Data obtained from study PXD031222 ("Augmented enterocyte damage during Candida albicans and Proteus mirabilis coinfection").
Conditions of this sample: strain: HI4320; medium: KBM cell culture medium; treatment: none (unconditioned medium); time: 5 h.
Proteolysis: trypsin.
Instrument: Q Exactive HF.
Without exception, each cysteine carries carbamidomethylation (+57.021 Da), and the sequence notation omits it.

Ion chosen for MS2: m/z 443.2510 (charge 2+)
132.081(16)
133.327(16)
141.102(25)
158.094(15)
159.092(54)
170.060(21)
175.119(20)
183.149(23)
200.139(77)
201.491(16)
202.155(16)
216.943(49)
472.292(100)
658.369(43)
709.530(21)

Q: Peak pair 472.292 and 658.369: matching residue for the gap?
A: Subtraction gives 186.077, which matches the residue mass of tryptophan (W) (186.079).

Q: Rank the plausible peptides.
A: NLWPISR, probability 95%

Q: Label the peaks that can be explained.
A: y1 (175.119), y4 (472.292), y5 (658.369), y1-NH3 (158.094), a2 (200.139), immonium W (159.092)

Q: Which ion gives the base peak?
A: The peak at m/z 472.292 is the ion y4, which here means the last 4 residues (PISR), charge 1+.

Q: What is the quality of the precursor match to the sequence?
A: Calculation gives m/z 443.2507, hence an error of +0.7 ppm.